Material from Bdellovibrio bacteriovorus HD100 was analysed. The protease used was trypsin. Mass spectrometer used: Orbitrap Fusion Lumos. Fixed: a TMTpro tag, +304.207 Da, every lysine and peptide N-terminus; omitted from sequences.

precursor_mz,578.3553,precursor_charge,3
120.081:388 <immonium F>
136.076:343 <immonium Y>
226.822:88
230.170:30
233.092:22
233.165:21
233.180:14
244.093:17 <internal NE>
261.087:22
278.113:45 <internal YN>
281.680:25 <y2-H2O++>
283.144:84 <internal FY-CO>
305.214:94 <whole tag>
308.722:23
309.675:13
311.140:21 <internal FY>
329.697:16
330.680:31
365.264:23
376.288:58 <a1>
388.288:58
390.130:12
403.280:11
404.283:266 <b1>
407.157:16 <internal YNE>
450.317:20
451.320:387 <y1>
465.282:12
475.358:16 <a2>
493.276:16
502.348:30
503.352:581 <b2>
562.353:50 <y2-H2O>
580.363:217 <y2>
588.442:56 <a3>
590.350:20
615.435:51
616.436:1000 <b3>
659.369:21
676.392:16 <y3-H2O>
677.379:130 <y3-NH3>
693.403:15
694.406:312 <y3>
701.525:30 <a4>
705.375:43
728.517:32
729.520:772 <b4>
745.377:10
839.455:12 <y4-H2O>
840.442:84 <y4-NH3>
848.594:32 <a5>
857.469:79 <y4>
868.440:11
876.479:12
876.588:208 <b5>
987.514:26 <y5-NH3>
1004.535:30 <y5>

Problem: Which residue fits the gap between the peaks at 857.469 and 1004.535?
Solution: It works out to 147.066, which fits phenylalanine (F) (residue mass 147.068).

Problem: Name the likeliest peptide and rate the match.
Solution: VVILFYNEK, probability 99%